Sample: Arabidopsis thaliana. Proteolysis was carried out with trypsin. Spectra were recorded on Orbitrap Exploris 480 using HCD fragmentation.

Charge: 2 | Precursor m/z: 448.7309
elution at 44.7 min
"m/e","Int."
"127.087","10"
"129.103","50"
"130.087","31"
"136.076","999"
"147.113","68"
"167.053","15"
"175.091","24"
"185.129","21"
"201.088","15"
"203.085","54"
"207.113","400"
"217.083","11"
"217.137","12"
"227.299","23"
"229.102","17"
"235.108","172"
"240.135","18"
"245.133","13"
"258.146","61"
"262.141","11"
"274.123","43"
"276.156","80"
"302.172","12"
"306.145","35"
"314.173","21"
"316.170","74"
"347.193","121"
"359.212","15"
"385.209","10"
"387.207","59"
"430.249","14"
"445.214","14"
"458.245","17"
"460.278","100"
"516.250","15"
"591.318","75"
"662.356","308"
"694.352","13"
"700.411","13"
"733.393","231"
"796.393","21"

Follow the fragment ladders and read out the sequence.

Precursor neutral mass is 895.447 Da (m/z 448.7309, charge state 2+).

y ions read from the C-terminal end; the starting point is water plus a proton (19.018):
y1 147.113: +128.095 = K
y2 276.156: +129.043 = E
y3 347.193: +71.037 = A
y4 460.278: +113.085 = L/I
y5 591.318: +131.040 = M
y6 662.356: +71.038 = A
y7 733.393: +71.037 = A
From the last y ion to the intact peptide (MH+): 163.06 = Y

In the b series, reading runs from the N-terminus and begins at a proton (1.007):
b2 235.108: +234.101 = a gap that could be A + Y, or F + S, or H + P
b3 306.145: +71.037 = A

Match = YAAMLAEK, mass (calc.) = 895.447 Da. Note that the steps do not separate L from I.

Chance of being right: 0.99
Annotation: 129.10: y1-H2O, 130.09: y1-NH3, 136.08: immonium Y, 147.11: y1, 175.09: internal AM-CO, 185.13: internal LA, 201.09: internal AE, 203.09: internal AM, 207.11: a2, 217.14: internal ML-CO, 235.11: b2, 245.13: internal ML, 258.15: y2-H2O, 274.12: internal AAM, 276.16: y2, 306.15: b3, 314.17: internal LAE, 316.17: internal AML, 347.19: y3, 387.21: internal AAML, 445.21: internal MLAE, 460.28: y4, 591.32: y5, 662.36: y6, 733.39: y7